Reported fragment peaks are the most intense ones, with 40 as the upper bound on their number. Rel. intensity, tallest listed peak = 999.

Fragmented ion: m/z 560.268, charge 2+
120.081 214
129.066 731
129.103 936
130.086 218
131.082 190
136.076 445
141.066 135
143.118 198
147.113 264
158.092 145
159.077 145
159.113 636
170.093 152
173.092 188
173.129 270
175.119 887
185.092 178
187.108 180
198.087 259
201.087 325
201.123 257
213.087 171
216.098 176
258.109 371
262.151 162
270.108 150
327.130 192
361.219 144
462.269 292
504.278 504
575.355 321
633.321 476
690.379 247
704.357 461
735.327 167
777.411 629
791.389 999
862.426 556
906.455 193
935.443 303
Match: GAEASAESIER [confident]
Elemental formula: C44H74N14O20
Calculated monoisotopic mass: 1118.5204 Da
Share of listed intensity explained: 38%
Backbone bonds with an ion: 7 of 10
Protein match: Amino acid transporter heavy chain SLC3A1 (Slc3a1, Q91WV7)
Position in protein: 381-391
Protein's organism: Mus musculus
Measured neutral mass: 1118.521 Da
Specificity: one end was not made by the enzyme
Stretches of unproven order: G1-A2, S8-E10
Matched peaks:
120.081 214 unassigned
129.066 731 b2
129.103 936 unassigned
130.086 218 unassigned
131.082 190 unassigned
136.076 445 unassigned
141.066 135 unassigned
143.118 198 unassigned
147.113 264 unassigned
158.092 145 y1-NH3
159.077 145 unassigned
159.113 636 unassigned
170.093 152 unassigned
173.092 188 unassigned
173.129 270 unassigned
175.119 887 y1
185.092 178 unassigned
187.108 180 unassigned
198.087 259 unassigned
201.087 325 unassigned
201.123 257 unassigned
213.087 171 unassigned
216.098 176 unassigned
258.109 371 b3
262.151 162 unassigned
270.108 150 unassigned
327.130 192 unassigned
361.219 144 unassigned
462.269 292 unassigned
504.278 504 y4
575.355 321 unassigned
633.321 476 y5
690.379 247 unassigned
704.357 461 y6
735.327 167 unassigned
777.411 629 unassigned
791.389 999 y7
862.426 556 y8
906.455 193 unassigned
935.443 303 unassigned

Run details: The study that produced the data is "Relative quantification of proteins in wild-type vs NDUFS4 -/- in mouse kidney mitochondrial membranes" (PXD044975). The material is from Mus musculus. Conditions of this sample: material: kidney mitochondrial membranes; genotype: Ndufs4 knockout (-/-); health: Leigh syndrome model; time: age 4-5 weeks. Protease: trypsin. Spectra were recorded on Q Exactive HF using HCD fragmentation.